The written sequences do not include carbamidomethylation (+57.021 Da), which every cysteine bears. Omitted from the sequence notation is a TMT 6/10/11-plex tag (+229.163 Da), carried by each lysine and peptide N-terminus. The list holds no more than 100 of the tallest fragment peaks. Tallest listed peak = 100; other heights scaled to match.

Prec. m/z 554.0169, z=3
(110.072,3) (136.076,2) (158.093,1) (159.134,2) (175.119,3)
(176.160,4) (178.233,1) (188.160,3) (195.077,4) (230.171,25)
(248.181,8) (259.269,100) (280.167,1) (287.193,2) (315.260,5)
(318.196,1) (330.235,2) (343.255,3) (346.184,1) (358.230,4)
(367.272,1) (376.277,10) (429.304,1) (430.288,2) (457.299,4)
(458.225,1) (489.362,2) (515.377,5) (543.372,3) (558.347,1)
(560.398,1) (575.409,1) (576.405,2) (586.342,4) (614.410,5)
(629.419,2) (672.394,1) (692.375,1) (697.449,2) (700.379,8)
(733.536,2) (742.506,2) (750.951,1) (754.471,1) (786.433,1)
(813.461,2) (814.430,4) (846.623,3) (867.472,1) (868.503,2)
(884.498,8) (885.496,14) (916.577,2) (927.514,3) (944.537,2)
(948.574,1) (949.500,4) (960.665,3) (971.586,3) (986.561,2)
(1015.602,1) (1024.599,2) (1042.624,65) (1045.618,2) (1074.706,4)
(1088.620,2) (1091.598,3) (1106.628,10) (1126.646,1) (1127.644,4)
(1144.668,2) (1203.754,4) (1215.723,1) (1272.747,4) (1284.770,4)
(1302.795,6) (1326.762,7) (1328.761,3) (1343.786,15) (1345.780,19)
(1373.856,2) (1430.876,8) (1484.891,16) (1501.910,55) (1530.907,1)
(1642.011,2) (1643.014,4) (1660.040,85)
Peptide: GAVENNLKK
Certainty: good
PTMs: only the fixed ones; Theoretical neutral mass: 1659.0288 Da; Explained intensity: 29%; From protein: Probable spore germination lipoprotein YhcN (yhcN, P54598); Protein positions: 121-129; Species: Bacillus subtilis; Neutral mass: 1659.029 Da; Order not shown by the fragments: none
Peak annotations: whole tag (230.171), b(1) (287.193), a(2) (330.235), b(2) (358.230), y(2) 2+ (367.272), y(1) (376.277), a(3) (429.304), b(3) (457.299), a(4) (558.347), b(4) (586.342), a(5) (672.394), b(5) (700.379), y(2) (733.536), a(6) (786.433), b(6) (814.430), y(3) (846.623), b(7) (927.514), y(4) (960.665), y(5) (1074.706), y(6) (1203.754), b(8) (1284.770), y(8) (1373.856), precursor (1660.040)

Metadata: Sample origin: Bacillus subtilis PY79. Conditions of this sample: strain: PY79; material: mature spores; extract: high pH reversed-phase peptide fraction; fraction: 5. The proteins were cleaved with trypsin. Measured on Orbitrap Fusion.